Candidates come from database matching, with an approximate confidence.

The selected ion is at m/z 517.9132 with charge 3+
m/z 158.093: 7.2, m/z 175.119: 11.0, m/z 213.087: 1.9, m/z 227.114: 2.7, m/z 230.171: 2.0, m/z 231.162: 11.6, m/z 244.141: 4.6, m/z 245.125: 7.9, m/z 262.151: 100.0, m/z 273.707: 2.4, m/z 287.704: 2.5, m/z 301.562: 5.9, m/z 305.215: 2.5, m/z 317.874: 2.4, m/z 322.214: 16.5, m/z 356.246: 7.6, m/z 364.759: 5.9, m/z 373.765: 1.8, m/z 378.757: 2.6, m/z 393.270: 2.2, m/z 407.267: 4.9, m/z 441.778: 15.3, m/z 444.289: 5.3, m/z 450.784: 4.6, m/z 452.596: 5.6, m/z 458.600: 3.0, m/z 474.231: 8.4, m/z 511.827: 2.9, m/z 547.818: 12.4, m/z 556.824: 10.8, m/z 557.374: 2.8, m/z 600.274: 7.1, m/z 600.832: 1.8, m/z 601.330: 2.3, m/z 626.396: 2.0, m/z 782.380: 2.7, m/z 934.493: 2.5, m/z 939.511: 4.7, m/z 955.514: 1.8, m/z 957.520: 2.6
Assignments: 175.119 -> y1 +R, 262.151 -> y2 +S, 474.231 -> y4 +PD, 231.162 -> b1++ +(tmtpro)-R, 287.704 -> b2++ +L, 158.093 -> y1-NH3, 244.141 -> y2-H2O, 245.125 -> y2-NH3, 600.274 -> y6-H3PO4, 557.374 -> b2-NH3, 322.214 -> b3-H3PO4++, 378.757 -> b4-H3PO4++, 407.267 -> b5-H3PO4++, 213.087 -> int PD, 305.215 -> tag ion
Ranked matches: {"(tmtpro)-RLS(ph)LGS(ph)PDSR": "firm, 98%"}
Mods: a TMTpro tag on the N-terminus, phosphorylation on S3 and phosphorylation on S6
Chemical formula: C52[13C]7H105N17[15N]2O25P2
Calculated mass: 1550.7180 Da
Intensity explained: 63%
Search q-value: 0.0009
Protein: Probable G-protein coupled receptor 162 (Gpr162, Q3UN16)
Protein's organism: Mus musculus
Precursor neutral mass: 1550.718 Da

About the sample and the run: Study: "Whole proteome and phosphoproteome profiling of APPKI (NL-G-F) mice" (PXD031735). The sample was sourced from Mus musculus. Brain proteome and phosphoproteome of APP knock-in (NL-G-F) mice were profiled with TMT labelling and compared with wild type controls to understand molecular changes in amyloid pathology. Recorded for this sample: material: brain. Enzymatic digestion was performed using trypsin. Fragmentation: HCD; instrument: Q Exactive HF.